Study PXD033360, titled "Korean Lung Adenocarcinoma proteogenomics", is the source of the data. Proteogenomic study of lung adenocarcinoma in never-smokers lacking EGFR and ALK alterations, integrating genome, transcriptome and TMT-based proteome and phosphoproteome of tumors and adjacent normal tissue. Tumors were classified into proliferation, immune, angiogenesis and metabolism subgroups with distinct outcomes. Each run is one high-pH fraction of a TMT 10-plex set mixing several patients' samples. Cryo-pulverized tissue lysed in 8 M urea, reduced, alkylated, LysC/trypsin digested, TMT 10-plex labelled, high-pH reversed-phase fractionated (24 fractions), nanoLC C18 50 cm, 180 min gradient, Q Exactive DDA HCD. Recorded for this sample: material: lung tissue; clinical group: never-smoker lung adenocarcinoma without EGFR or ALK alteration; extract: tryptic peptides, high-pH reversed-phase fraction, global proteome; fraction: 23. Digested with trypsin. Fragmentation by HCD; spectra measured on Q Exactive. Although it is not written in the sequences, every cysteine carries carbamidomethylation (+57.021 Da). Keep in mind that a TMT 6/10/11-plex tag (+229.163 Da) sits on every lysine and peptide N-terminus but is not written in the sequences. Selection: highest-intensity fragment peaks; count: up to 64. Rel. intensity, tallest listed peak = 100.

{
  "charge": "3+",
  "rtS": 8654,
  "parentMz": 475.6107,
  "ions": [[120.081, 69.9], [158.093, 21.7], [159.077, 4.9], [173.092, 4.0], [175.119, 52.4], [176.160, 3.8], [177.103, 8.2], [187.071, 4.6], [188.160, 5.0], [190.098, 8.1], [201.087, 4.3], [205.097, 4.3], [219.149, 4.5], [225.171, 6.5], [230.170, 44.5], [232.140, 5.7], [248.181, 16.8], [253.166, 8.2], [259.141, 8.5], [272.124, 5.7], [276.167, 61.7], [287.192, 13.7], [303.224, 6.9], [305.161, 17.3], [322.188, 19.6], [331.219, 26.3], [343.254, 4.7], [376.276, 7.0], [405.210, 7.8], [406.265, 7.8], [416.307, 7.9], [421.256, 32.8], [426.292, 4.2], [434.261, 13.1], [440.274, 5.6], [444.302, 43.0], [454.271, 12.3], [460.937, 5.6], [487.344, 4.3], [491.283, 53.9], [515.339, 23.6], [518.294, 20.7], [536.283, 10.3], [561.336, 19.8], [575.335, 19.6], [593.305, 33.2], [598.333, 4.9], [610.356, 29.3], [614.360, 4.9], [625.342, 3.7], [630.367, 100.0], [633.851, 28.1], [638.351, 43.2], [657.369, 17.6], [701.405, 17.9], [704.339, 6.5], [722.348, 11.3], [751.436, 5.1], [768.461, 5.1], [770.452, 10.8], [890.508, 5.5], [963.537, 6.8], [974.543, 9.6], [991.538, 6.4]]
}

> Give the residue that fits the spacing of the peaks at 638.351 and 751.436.
The interval measures 113.085 and matches leucine or isoleucine (L/I), residue mass 113.084.

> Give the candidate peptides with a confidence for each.
- GFGFIRLETR (99%)

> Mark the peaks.
imm F 120.08; y1-NH3 158.09; y1 175.12; internal-FG-CO 177.10; internal-FG 205.10; whole tag 230.17; y2-NH3 259.14; y2 276.17; b1 287.19; y3 405.21; a2 406.27; b2 434.26; b6^2 454.27; b3 491.28; y4 518.29; b8^2 575.34; a4 610.36; b4 638.35; y5-NH3 657.37; b5 751.44; y6-NH3 770.45; b6-NH3 890.51; y8-NH3 974.54
Probable second peptide in the scan: TLADAEGDVFR (3+, m/z 474.92): y2 322.19; y3 421.26; b2 444.30; b3 515.34; y4 536.28; y5 593.31; b4 630.37; b5 701.41; y6 722.35